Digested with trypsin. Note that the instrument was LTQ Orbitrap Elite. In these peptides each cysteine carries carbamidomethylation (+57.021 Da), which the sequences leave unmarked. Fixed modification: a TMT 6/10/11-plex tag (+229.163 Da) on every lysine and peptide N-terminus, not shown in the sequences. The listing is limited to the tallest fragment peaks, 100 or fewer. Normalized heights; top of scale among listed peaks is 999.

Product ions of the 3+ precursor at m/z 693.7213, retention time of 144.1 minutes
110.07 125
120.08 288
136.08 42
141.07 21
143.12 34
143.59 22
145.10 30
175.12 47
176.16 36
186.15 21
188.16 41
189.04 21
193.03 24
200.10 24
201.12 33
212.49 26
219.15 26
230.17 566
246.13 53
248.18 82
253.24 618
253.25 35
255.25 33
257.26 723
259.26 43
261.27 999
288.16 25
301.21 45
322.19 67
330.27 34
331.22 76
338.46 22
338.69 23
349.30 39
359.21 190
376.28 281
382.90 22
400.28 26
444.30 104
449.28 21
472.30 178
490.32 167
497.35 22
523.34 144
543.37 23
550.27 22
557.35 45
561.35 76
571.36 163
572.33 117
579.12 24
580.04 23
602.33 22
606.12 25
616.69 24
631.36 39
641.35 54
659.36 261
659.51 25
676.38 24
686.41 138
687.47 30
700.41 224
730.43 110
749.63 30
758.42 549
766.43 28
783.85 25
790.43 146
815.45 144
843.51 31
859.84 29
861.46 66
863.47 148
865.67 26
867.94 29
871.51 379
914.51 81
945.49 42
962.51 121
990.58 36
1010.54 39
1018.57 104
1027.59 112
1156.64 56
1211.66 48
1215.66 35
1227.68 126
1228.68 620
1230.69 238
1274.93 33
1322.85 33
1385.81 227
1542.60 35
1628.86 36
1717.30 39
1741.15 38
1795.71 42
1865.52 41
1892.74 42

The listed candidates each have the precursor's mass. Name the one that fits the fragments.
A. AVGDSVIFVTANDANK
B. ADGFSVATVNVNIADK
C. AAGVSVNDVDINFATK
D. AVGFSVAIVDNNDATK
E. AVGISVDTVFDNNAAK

Answer A: AVGDSVIFVTANDANK. b and y ion matches: 15 for A, 3 for B, 2 for C, 3 for D and 5 for E.

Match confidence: almost certain
Peak labels: 230.17: whole tag, 758.42: b6, 871.51: b7, 120.08: imm. F, 376.28: y1, 659.36: b5, 490.32: y2, 790.43: y5, 962.51: y7, 572.33: b4, 730.43: a6, 1018.57: b8, 561.35: y3, 861.46: y6, 641.35: b5-H2O, 301.21: b1, 945.49: y7-NH3, 631.36: a5, 990.58: a8, 843.51: a7, 400.28: b2, 676.38: y4, 338.69: y4²⁺